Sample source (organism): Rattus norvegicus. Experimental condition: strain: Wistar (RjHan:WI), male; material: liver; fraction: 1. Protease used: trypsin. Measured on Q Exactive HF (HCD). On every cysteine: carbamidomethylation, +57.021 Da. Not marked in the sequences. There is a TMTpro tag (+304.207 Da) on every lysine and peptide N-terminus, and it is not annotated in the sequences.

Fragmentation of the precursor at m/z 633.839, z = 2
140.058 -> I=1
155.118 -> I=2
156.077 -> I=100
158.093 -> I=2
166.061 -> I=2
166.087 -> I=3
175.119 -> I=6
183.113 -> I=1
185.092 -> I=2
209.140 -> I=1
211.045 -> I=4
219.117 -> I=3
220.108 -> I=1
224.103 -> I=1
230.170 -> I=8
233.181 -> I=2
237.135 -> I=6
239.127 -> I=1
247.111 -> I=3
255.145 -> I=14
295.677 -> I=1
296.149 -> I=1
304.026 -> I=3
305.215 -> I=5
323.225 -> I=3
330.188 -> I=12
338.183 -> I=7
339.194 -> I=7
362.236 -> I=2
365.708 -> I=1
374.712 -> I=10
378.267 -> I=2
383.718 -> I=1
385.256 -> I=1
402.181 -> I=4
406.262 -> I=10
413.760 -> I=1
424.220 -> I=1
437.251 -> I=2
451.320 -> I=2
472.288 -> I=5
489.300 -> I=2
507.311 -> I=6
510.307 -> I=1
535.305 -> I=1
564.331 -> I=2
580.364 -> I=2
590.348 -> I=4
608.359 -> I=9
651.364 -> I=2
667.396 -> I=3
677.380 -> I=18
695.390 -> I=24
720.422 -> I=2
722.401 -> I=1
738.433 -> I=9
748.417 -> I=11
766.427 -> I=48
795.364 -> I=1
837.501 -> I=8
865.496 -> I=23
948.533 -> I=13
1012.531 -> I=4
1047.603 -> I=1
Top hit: TTTSAVM(+15.99)VH
Match probability: 99%
Mods: oxidation on M7 | Share of listed intensity explained: 77% | Bonds covered: 8 of 8 | Neutral mass: 1265.663 Da | Specificity: one end was not made by the enzyme | Residues whose order the peaks leave open: none
Annotation: 156.077 y1, 766.427 b5, 695.390 b4, 865.496 b6, 677.380 b4-H2O, 255.145 y2, 948.533 b7-CH4SO, 748.417 b5-H2O, 406.262 b1, 608.359 b3, 738.433 a5, 837.501 a6, 338.183 y3-CH4SO, 507.311 b2, 237.135 y2-H2O, 305.215 tag ion, 590.348 b3-H2O, 402.181 y3, 1012.531 b7, 667.396 a4, 219.117 VM(+15.99)-CO internal, 247.111 VM(+15.99) internal, 378.267 a1, 437.251 y4-CH4SO, 489.300 b2-H2O, 580.364 a3, 1047.603 b8-CH4SO